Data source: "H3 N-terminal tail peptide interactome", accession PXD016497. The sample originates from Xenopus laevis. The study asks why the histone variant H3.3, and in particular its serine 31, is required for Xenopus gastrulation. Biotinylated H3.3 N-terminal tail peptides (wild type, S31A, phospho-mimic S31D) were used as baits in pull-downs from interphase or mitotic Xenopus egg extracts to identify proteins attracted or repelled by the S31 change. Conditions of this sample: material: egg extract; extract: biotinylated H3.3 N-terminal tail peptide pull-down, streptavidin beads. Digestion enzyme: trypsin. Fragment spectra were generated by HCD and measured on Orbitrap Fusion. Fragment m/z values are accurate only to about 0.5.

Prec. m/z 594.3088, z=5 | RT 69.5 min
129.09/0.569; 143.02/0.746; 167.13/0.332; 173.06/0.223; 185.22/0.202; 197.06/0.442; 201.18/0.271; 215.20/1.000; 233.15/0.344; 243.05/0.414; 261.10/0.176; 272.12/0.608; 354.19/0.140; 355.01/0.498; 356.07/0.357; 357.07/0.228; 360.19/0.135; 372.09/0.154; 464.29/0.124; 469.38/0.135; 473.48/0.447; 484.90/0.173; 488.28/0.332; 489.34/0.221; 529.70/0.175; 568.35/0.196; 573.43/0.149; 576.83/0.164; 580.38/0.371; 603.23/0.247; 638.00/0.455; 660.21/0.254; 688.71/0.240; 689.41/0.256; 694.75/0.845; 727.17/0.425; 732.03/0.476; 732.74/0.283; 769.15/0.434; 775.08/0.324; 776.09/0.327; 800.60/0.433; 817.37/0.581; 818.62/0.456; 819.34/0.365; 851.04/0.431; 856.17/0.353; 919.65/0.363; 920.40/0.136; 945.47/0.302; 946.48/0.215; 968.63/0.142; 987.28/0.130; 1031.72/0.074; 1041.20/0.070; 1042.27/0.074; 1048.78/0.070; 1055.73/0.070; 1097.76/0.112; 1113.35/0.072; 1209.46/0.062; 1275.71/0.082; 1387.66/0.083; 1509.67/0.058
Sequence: AAELEMELNEHTLVIDTLKDVDQGRK
Estimated probability: 99%
Modifications: none | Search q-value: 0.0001 | Organism: Xenopus laevis | Residues whose order the peaks leave open: L4-M6, N9-E10, L13-V14, D20-V21, G24-K26
Interpreted peaks: y1-H2O = 129.09, b2 = 143.02, b3 = 272.12, y3 = 360.19, y8++ = 473.48, y4 = 488.28, y9++ = 529.70, y10++ = 580.38, y5 = 603.23, y11++ = 638.00, y18+++ or y12++ = 694.75, y20+++ = 775.08, y14++ = 800.60, y7 = 817.37, y15++ = 851.04, y16++ = 919.65, y8 = 945.47, y8 M+1 = 946.48, y18++ = 1041.20, y19++ = 1097.76, b10-NH3 = 1113.35, y12 = 1387.66